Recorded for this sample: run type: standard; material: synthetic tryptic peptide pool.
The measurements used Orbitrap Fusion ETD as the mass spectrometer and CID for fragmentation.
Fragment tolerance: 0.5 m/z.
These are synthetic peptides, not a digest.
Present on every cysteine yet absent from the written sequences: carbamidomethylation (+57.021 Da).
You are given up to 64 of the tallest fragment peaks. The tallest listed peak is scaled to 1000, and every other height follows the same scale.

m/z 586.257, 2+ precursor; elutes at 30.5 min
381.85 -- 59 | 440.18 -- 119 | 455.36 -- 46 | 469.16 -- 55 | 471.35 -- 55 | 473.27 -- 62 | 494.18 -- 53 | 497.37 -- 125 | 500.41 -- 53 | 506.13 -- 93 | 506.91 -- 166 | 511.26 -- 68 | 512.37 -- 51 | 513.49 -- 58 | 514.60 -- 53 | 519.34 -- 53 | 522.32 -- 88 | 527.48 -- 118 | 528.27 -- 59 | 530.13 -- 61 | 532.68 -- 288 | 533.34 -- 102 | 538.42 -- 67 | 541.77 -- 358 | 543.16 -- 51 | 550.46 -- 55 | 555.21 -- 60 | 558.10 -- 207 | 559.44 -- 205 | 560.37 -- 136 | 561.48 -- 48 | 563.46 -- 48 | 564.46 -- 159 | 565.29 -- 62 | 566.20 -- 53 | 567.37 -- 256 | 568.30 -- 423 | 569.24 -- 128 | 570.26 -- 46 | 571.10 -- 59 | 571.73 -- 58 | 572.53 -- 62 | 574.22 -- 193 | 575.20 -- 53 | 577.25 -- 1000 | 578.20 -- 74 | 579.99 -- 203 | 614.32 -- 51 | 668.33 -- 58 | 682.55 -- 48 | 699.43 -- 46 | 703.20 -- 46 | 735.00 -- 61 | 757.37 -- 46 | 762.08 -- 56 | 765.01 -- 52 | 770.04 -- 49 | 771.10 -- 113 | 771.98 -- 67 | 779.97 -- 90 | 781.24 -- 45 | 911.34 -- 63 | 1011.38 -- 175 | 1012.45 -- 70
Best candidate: FGTYEHFEAA
ID confidence: 99%
Mods: none
Elemental formula: C55H70N12O17
Calculated monoisotopic mass: 1170.4982 Da
Matched intensity: 27%
Neutral mass: 1170.499 Da
Termini: one end was not made by the enzyme
Residues whose order the peaks leave open: F1-Y4, H6-E8
Ions assigned:
  469.16 b4
  541.77 b9^2+
  574.22 y5
  575.20 y5 M+1
  577.25 precursor-18^2+
  1011.38 b8
  1012.45 b8 M+1